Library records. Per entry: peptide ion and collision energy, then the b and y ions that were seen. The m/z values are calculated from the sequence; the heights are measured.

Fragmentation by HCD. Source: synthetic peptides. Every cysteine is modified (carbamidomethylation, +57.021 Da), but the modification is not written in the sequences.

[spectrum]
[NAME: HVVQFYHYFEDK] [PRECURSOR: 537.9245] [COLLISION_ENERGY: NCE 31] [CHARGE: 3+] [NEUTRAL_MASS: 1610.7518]
1276.563|2 y9
1148.505|10 y8
1001.436|7 y7
911.452|4 b7
838.373|22 y6
774.393|18 b6
737.854|7 y11++
733.330|7 b11++
701.314|28 y5
688.320|15 y10++
675.817|11 b10++
638.785|4 y9++
611.330|21 b5
574.756|3 y8++
538.251|100 y4
501.222|5 y7++
464.262|17 b4
456.230|28 b7++
419.690|11 y6++
391.182|5 y3
336.203|8 b3
262.140|30 y2
237.135|38 b2
232.634|3 b4++
147.113|38 y1

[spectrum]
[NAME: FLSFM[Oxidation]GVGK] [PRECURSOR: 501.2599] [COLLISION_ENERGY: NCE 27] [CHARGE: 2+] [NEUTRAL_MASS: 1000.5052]
854.444|12 y8
741.360|100 y7
654.328|9 y6
507.260|4 y5
427.726|5 y8++
371.184|2 y7++
360.224|5 y4
348.192|3 b3
261.160|25 b2
204.134|5 y2
147.113|2 y1

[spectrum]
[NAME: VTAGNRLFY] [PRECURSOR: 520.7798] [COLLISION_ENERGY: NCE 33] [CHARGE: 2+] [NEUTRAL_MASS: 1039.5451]
941.484|44 y8
859.478|6 b8
840.436|100 y7
769.399|35 y6
599.326|5 b6
598.335|1 y4
329.150|4 y2
201.123|18 b2
182.081|10 y1

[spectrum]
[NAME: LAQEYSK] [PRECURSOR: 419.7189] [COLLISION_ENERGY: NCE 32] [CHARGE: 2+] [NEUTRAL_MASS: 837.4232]
725.346|100 y6
654.309|43 y5
526.251|41 y4
397.208|70 y3
234.145|65 y2
185.128|37 b2
147.113|57 y1

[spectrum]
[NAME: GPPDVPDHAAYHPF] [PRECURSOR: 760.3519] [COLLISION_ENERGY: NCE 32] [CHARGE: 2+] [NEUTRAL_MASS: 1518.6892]
1365.622|19 y12
1268.569|6 y11
1257.565|20 b12
1120.506|10 b11
1054.474|43 y9
842.394|14 y7
705.336|8 y6
634.298|7 y5
629.286|8 b12++
466.230|38 b5
400.198|10 y3
367.161|35 b4
263.139|100 y2
252.134|5 b3
155.081|44 b2

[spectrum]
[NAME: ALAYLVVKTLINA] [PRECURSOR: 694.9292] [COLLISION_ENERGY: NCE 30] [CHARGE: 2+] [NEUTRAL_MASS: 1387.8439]
1204.730|10 y11
1185.760|10 b11
1133.693|19 y10
1072.677|16 b10
970.630|33 y9
959.592|19 b9
858.545|22 b8
857.545|66 y8
758.477|63 y7
730.450|18 b7
659.409|37 y6
631.381|29 b6
532.313|27 b5
531.314|10 y5
419.229|58 b4
317.182|12 y3
256.166|100 b3
204.098|67 y2
185.128|97 b2

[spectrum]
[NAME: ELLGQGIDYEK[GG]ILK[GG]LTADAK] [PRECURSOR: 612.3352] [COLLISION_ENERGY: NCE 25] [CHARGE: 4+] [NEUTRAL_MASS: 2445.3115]
973.568|12 y8
953.518|45 y15++
868.465|73 y13++
860.484|18 y7
826.430|8 b8
810.951|19 y12++
793.925|9 b13++
737.383|16 b12++
735.402|59 y18+++
729.420|30 y11++
697.708|100 y17+++
678.700|25 y16+++
664.898|21 y10++
636.014|42 y15+++
618.346|45 y6
598.320|18 b6
579.312|13 y13+++
541.298|17 b5
505.262|27 y5
487.287|20 y8++
430.745|19 y7++
404.214|10 y4
243.134|14 b2
218.150|26 y2
147.113|8 y1

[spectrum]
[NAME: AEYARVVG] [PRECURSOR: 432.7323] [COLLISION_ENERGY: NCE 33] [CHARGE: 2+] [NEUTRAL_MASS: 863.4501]
793.420|9 y7
690.357|7 b6
664.378|100 y6
591.289|12 b5
501.314|28 y5
430.277|6 y4
364.150|1 b3
296.148|2 b5++
201.087|21 b2
175.108|3 y2

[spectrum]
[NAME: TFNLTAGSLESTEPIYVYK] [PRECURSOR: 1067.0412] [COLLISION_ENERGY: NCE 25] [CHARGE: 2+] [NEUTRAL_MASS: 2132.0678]
1884.959|1 y17
1823.906|4 b17
1770.916|5 y16
1724.838|1 b16
1657.832|39 y15
1561.774|4 b15
1556.784|62 y14
1485.747|100 y13
1428.726|35 y12
1351.638|10 b13
1341.694|41 y11
1228.610|82 y10
1222.595|3 b12
1121.547|5 b11
1099.567|68 y9
1034.515|27 b10
1016.517|11 y18++
1012.535|28 y8
942.983|15 y17++
911.487|24 y7
905.473|11 b9
885.962|8 y16++
829.420|7 y15++
792.389|17 b8
782.445|76 y6
778.896|2 y14++
705.357|11 b7
685.392|1 y5
648.335|23 b6
577.298|25 b5
572.308|34 y4
476.250|28 b4
409.245|32 y3
363.166|47 b3
310.176|50 y2
249.123|11 b2
147.113|7 y1